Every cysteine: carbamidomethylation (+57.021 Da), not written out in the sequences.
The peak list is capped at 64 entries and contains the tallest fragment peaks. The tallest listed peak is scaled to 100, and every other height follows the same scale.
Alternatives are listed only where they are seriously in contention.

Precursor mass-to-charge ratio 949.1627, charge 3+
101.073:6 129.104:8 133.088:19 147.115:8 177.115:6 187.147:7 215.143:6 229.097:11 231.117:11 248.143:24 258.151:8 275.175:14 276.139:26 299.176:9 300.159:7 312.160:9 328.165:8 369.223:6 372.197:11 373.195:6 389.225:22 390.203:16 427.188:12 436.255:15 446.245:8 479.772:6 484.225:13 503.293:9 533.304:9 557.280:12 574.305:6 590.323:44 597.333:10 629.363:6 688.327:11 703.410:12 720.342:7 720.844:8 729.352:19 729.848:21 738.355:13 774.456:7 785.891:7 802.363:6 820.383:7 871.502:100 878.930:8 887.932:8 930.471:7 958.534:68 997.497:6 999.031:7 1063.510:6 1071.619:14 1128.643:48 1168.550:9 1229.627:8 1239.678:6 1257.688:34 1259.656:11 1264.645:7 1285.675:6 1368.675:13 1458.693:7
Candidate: QFLGQMDKPDVDTIEGLSPAISIDQK
Confidence: very strong
Molecular formula: C124H201N31O43S; Monoisotopic mass: 2844.4215 Da; Error: +15.7 ppm; Share of listed intensity explained: 79%; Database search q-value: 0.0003; Species: Brochothrix thermosphacta; Order not shown by the fragments: Q1-F2, M6-D7, K8-T13, P19-A20
Explained peaks: 871.502: y8 | 958.534: y9 | 1128.643: y11 | 590.323: y5 | 1257.688: y12 | 276.139: b2 | 248.143: a2 | 389.225: b3 | 729.848: b13-NH3++ | 729.352: b13-H2O++ | 390.203: y3 | 436.255: y8++ | 275.175: y2 | 1071.619: y10 | 738.355: b13++ | 703.410: y6 | 427.188: int(PDVD) | 557.280: b5-NH3 | 372.197: b3-NH3 | 688.327: b6-NH3 | 597.333: int(PAISID) | 503.293: y4 | 312.160: int(PDV) | 299.176: int(LGQ) | 258.151: y2-NH3 | 887.932: b16++ | 878.930: b16-H2O++ | 446.245: b4 | 147.115: y1 | 129.104: y1-H2O | 930.471: b8-H2O | 785.891: b14-H2O++ | 300.159: int(IEG) | 820.383: b7 | 187.147: int(TI-CO) | 574.305: b5 | 215.143: int(TI) | 1239.678: y12-H2O | 802.363: b7-H2O | 479.772: y9++ | 1285.675: y24++ | 101.073: a1

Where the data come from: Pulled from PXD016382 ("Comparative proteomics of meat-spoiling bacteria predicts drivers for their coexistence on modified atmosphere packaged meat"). Digest: trypsin. Peptides were fragmented with HCD and the spectra were recorded on Q Exactive HF-X.